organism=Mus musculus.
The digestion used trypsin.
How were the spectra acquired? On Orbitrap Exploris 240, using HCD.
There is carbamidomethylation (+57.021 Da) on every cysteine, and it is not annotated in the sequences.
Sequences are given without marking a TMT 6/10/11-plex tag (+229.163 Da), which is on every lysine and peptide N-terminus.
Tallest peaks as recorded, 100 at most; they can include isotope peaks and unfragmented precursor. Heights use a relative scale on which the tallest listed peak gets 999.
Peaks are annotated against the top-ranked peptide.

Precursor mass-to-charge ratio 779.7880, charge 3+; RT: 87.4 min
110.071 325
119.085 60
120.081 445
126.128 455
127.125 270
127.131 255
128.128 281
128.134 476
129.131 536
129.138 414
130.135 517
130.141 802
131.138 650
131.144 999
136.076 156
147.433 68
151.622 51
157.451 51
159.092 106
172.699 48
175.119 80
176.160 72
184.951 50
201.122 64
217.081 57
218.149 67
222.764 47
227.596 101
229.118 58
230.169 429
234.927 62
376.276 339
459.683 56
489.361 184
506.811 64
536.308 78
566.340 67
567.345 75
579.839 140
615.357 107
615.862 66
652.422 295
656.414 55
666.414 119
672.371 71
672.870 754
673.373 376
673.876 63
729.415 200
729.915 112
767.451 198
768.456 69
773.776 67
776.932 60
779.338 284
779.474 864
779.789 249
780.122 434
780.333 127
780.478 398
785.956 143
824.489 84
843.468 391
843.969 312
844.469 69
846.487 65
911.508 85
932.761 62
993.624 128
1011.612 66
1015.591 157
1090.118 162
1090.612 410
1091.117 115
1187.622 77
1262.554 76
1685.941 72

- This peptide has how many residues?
  Peptide length = 14 residues.

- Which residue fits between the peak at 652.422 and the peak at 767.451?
  Between the peaks lies a gap of 115.029, matching aspartate (D), for which the residue mass is 115.027.

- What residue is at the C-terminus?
  The residue is lysine (K).

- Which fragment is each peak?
  - y_1 +K, 376.276
- y_2 +I, 489.361
- y_3 +Y, 652.422
- y_4 +D, 767.451
- y_6 +LL, 993.624
- b_5, 1011.612
- b_6++ +F, 579.839
- b_7++ +A, 615.357
- b_8++ +D, 672.870
- b_9++ +L, 729.415
- b_10++ +L, 785.956
- b_11 +D, 1685.941
- b_11++, 843.468
- precursor-H2O+++, 773.776
- precursor+++, 779.789
- int DL-CO, 201.122
- int DL, 229.118
- imm F, 120.081
- imm Y, 136.076
- cleaved tag, 230.169
- reporter ion, 126.128
- reporter ion, 127.125
- reporter ion, 127.131
- reporter ion, 128.128
- reporter ion, 128.134
- reporter ion, 129.131
- reporter ion, 129.138
- reporter ion, 130.135
- reporter ion, 130.141
- reporter ion, 131.138
- reporter ion, 131.144
- b_7++ isotope, 615.862
- b_8++ isotope, 673.373
- b_8++ 2nd isotope, 673.876
- b_9++ isotope, 729.915
- y_4 isotope, 768.456
- precursor+++ isotope, 780.122
- b_11++ isotope, 843.969
- b_11++ 2nd isotope, 844.469

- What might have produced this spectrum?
  GGYKFFADLLDYIK, probability 99%